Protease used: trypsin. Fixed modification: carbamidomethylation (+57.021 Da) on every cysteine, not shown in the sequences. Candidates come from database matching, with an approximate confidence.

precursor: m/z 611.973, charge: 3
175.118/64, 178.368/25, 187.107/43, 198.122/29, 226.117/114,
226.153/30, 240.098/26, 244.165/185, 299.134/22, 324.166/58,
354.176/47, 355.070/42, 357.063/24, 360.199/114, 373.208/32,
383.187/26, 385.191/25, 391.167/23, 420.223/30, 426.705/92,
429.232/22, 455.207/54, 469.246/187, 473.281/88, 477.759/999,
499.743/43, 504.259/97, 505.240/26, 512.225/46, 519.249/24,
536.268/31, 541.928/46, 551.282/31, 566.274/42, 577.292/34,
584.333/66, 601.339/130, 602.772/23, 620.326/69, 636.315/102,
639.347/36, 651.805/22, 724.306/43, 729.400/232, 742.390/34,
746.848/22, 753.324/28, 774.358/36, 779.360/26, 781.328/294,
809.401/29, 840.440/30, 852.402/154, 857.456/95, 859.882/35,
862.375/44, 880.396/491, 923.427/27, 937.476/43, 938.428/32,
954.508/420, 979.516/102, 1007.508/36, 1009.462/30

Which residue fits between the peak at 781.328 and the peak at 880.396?
Between the peaks lies a gap of 99.068, matching valine (V), for which the residue mass is 99.068.

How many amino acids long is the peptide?
17 residues.

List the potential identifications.
VSHMGPDGVPQQQLGQR
Certainty: 0.99

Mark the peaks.
477.759 y_8(2+), 880.396 b_9, 954.508 y_8, 781.328 b_8, 729.400 y_6, 469.246 y_8-NH3(2+), 852.402 a_9, 601.339 y_5, 360.199 y_3, 226.117 internal PQ, 857.456 y_7, 473.281 y_4, 175.118 y_1, 324.166 b_3, 455.207 b_4, 354.176 internal PQQ, 512.225 b_5, 937.476 y_8-NH3, 187.107 b_2, 724.306 b_7, 198.122 internal PQ-CO, 391.167 b_8(2+), 429.232 y_7(2+)

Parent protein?
Protein PHYTOCHROME-DEPENDENT LATE-FLOWERING (PHL, F4IDB2), residues 377 to 393 (other genes whose proteins hold it: 4).